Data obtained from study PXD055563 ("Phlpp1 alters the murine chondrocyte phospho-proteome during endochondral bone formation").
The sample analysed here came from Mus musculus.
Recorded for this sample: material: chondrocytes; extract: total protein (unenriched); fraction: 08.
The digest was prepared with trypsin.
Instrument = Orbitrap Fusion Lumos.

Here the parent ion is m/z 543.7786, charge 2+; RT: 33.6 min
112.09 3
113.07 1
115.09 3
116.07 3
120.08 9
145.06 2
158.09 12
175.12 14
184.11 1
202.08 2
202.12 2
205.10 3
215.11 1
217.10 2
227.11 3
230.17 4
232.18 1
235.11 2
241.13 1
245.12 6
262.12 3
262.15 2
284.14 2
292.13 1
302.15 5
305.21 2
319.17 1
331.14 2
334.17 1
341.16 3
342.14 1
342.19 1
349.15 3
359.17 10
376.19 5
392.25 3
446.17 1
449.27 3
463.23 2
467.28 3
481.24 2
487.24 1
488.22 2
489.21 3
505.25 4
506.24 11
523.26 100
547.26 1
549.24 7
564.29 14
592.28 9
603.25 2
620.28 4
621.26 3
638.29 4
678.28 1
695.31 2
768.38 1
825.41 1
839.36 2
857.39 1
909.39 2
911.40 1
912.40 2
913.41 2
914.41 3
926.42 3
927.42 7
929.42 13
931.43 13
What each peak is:
y5	523.26
b3	564.29
y1	175.12
y1-NH3	158.09
y5-NH3	506.24
y4-NH3	359.17
immonium F	120.08
y2-NH3	245.12
y4	376.19
y3-NH3	302.15
y6	638.29
y6-H2O	620.28
y5-H2O	505.25
immonium R-NH3	112.09
y6-NH3	621.26
int FG	205.10
b1	392.25
int FGGS	349.15
int FGG	262.12
b2	449.27
int GS	145.06
y7	695.31
int GGS	202.08
y2	262.15
tag ion	305.21
y3	319.17
y7-NH3	678.28
b6	825.41
b5	768.38
Ranking:
* [+304.2071]-SGN[+0.9840]FGGSR - 0.99
Molecular formula: C39[13C]7H72N12[15N]2O16
Theoretical neutral mass: 1085.5426 Da
Share of listed intensity explained: 66%
Protein match: Heterogeneous nuclear ribonucleoproteins A2/B1 (Hnrnpa2b1, O88569)
Protein positions: 318-325
Measured neutral mass: 1085.543 Da